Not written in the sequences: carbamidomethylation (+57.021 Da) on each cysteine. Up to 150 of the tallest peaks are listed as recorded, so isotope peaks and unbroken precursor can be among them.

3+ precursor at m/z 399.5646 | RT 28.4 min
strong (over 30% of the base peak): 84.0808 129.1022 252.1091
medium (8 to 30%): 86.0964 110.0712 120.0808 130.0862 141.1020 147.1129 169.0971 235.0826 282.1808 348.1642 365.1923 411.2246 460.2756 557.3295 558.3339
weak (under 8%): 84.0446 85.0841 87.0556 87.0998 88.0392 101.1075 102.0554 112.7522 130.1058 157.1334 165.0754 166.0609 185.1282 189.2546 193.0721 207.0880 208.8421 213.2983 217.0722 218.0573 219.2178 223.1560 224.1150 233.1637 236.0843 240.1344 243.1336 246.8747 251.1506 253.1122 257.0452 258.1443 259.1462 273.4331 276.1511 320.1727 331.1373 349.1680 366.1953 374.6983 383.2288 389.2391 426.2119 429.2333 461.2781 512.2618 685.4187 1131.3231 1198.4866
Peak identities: 129.1022 y1-18; 84.0808 immonium K-17; 252.1091 b2; 365.1923 b3; 557.3295 y5; 235.0826 b2-17; 86.0964 immonium L/I; 169.0971 internal PA; 147.1129 y1; 130.0862 y1-17; 110.0712 immonium H; 282.1808 internal PAL; 460.2756 y4; 558.3339 y5 iso1; 141.1020 internal PA-28; 411.2246 internal PALE; 120.0808 immonium F; 348.1642 b3-17; 258.1443 y2-18; 389.2391 y3; 366.1953 b3 iso1; 512.2618 b4; 253.1122 b2 iso1; 130.1058 y1-18 iso1; 185.1282 internal AL; 85.0841 immonium K-17 iso1; 87.0556 a1; 685.4187 y6; 223.1560 internal HI-28; 461.2781 y4 iso1; 101.1075 immonium K; 102.0554 immonium E; 259.1462 y2-18 iso1; 157.1334 internal AL-28; 224.1150 a2; 251.1506 internal HI; 349.1680 b3-17 iso1; 243.1336 internal LE; 84.0446 immonium E-18; 236.0843 b2-17 iso1; 87.0998 immonium L/I iso1
Rank 1: NHIFKPALEK
How sure: high
Formula: C56H89N15O14
Theoretical neutral mass: 1195.6713 Da
Precursor mass error: +0.5 ppm
Explained intensity: 91%
Cleavages seen: 7 of 9
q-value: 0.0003
Protein match: Phosphoribosylamine--glycine ligase (purD, A0A7K1P0B8)
Protein's organism: Helicobacter pylori

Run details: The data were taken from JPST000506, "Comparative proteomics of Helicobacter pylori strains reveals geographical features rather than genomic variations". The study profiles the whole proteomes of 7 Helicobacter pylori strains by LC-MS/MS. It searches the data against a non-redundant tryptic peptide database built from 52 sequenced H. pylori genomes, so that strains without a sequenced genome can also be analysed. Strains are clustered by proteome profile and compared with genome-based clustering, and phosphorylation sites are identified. Digest: trypsin.